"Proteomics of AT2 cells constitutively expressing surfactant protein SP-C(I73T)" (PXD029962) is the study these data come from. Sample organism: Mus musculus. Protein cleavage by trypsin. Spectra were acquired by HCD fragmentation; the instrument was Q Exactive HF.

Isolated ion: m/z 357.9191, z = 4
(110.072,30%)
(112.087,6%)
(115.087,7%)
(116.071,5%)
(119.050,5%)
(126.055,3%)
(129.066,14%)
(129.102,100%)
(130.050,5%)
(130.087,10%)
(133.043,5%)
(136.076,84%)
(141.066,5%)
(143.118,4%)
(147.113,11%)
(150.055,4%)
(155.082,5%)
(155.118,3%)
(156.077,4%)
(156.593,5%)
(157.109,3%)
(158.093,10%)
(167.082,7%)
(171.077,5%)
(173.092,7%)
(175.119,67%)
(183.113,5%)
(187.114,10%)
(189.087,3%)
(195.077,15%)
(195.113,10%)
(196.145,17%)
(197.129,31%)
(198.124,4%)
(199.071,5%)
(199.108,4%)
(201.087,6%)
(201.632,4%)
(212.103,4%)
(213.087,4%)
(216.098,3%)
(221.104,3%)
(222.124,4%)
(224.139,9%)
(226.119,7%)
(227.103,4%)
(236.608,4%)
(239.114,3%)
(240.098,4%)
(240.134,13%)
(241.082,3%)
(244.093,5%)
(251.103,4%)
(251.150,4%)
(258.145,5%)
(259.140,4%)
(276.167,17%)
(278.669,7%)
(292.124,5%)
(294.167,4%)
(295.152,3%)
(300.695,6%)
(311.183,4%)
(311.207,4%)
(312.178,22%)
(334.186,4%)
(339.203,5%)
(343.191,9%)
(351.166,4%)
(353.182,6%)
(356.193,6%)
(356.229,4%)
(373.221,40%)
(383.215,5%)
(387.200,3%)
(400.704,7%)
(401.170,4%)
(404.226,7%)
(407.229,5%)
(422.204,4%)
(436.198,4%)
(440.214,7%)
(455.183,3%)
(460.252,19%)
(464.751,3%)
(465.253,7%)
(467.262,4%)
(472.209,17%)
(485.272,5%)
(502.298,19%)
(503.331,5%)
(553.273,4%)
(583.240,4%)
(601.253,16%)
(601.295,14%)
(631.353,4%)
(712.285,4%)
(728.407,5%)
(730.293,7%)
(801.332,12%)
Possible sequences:
* QLEEKAEEC(cam)HR | 99%
Modifications: carbamidomethylation on C9
Elemental formula: C57H93N19O22S
Calculated monoisotopic mass: 1427.6463 Da
Error: +0.7 ppm
Source protein: Cingulin (Cgn, P59242)
Organism: Mus musculus
Observed mass: 1427.647 Da
Order not fixed by the main ion series: Q1-K5
Peak labels:
immonium H	110.072
immonium R-NH3	112.087
immonium C(cam)	133.043
y2 2+	156.593
y1-H2O	157.109
y1-NH3	158.093
y1	175.119
y4 3+	201.087
b2-H2O	224.139
y3 2+	236.608
y4-H2O 2+	292.124
y2-H2O	294.167
y2-NH3	295.152
y2	312.178
b3-H2O	353.182
y6 2+	401.170
y3-NH3	455.183
y3	472.209
y4-H2O	583.240
y4	601.253
y5-H2O	712.285
y5	730.293
y6	801.332